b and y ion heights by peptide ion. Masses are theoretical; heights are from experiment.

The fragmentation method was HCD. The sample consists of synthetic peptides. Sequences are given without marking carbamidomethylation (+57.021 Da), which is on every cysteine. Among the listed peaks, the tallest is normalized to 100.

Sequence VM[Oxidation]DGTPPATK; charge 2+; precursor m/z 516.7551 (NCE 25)
147.113 (3.00) (y(1))
247.111 (43.99) (b(2))
248.160 (5.00) (y(2))
319.198 (2.00) (y(3))
362.138 (11.00) (b(3))
416.250 (5.00) (y(4))
419.159 (3.00) (b(4))
467.221 (42.99) (y(9)++)
513.303 (56.98) (y(5))
520.207 (12.00) (b(5))
614.351 (7.00) (y(6))
671.372 (18.99) (y(7))
785.350 (2.00) (b(8))
786.399 (100.00) (y(8))
886.398 (2.00) (b(9))
933.435 (9.00) (y(9))

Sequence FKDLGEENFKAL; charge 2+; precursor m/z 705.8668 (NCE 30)
132.102 (27.00) (y(1))
203.139 (29.00) (y(2))
276.171 (100.00) (b(2))
331.234 (40.99) (y(3))
391.198 (52.98) (b(3))
478.302 (9.00) (y(4))
504.282 (31.01) (b(4))
561.303 (4.00) (b(5))
592.345 (12.00) (y(5))
604.801 (22.00) (b(10)++)
632.333 (34.01) (y(11)++)
640.320 (58.98) (b(11)++)
690.346 (22.00) (b(6))
721.388 (15.00) (y(6))
819.388 (12.00) (b(7))
850.430 (8.00) (y(7))
907.452 (50.00) (y(8))
933.431 (37.01) (b(8))
1020.536 (25.00) (y(9))
1080.500 (46.00) (b(9))
1135.563 (71.00) (y(10))
1208.595 (12.00) (b(10))

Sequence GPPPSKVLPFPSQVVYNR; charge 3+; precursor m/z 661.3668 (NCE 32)
155.081 (100.00) (b(2))
175.119 (12.00) (y(1))
252.134 (20.00) (b(3))
276.150 (2.00) (y(4)++)
289.162 (9.00) (y(2))
332.195 (3.00) (b(7)++)
349.187 (4.00) (b(4))
388.737 (8.00) (b(8)++)
389.714 (2.00) (y(6)++)
433.230 (1.00) (y(7)++)
436.219 (3.00) (b(5))
437.263 (18.99) (b(9)++)
452.225 (41.99) (y(3))
481.756 (75.98) (y(8)++)
510.797 (6.00) (b(10)++)
551.294 (79.98) (y(4))
555.291 (3.00) (y(9)++)
559.324 (2.00) (b(11)++)
564.314 (6.00) (b(6))
603.817 (4.00) (y(10)++)
650.362 (56.01) (y(5))
660.359 (3.00) (y(11)++)
663.382 (11.00) (b(7))
666.869 (1.00) (b(13)++)
716.403 (1.00) (b(14)++)
776.466 (37.99) (b(8))
778.421 (35.01) (y(6))
817.457 (2.00) (y(14)++)
865.453 (52.00) (y(7))
865.983 (12.00) (y(15)++)
873.519 (3.00) (b(9))
914.509 (77.98) (y(16)++)
962.505 (97.02) (y(8))
1020.588 (50.00) (b(10))
1109.574 (9.00) (y(9))
1204.672 (3.00) (b(12))
1206.627 (41.99) (y(10))
1319.711 (10.00) (y(11))
1418.779 (4.00) (y(12))

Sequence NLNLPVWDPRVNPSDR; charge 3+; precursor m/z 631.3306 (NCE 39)
175.119 (21.00) (y(1))
228.134 (22.00) (b(2))
342.177 (10.00) (b(3))
455.261 (1.00) (b(4))
470.752 (100.00) (y(8)++)
474.231 (4.00) (y(4))
588.274 (2.00) (y(5))
687.342 (4.00) (y(6))
719.365 (12.00) (y(12)++)
775.907 (2.00) (y(13)++)
832.929 (3.00) (y(14)++)
940.496 (1.00) (y(8))

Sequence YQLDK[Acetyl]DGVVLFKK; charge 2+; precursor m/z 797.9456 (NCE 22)
147.113 (9.00) (y(1))
275.208 (24.00) (y(2))
292.129 (100.00) (b(2))
405.213 (23.00) (b(3))
422.276 (27.00) (y(3))
520.240 (18.99) (b(4))
535.360 (29.00) (y(4))
634.429 (20.00) (y(5))
652.385 (85.01) (y(11)++)
716.414 (32.01) (y(12)++)
790.519 (56.98) (y(7))
805.373 (42.99) (b(6))
905.545 (15.00) (y(8))
961.463 (10.00) (b(8))
1060.531 (31.01) (b(9))
1075.651 (37.01) (y(9))
1173.615 (8.00) (b(10))
1190.678 (56.01) (y(10))
1303.762 (89.01) (y(11))
1320.683 (18.01) (b(11))

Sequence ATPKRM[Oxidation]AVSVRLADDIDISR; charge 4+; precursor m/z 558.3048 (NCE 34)
173.092 (26.15) (b(2))
175.119 (24.61) (y(1))
262.151 (15.38) (y(2))
375.235 (55.37) (y(3))
490.262 (50.78) (y(4))
504.949 (1.54) (b(14)+++)
529.295 (1.54) (b(10)++)
543.291 (26.15) (b(15)+++)
587.315 (3.08) (y(10)++)
603.346 (18.46) (y(5))
611.660 (6.15) (y(16)+++)
636.849 (4.61) (y(11)++)
654.358 (15.38) (y(17)+++)
657.023 (1.54) (b(18)+++)
680.365 (36.91) (y(12)++)
686.709 (100.00) (y(18)+++)
699.406 (6.15) (b(13)++)
701.376 (1.54) (b(6))
718.373 (13.84) (y(6))
720.392 (4.61) (y(19)+++)
729.899 (7.69) (y(13)++)
765.418 (4.61) (y(14)++)
814.433 (4.61) (b(15)++)
833.400 (3.08) (y(7))
904.437 (3.08) (y(8))
1017.521 (3.08) (y(9))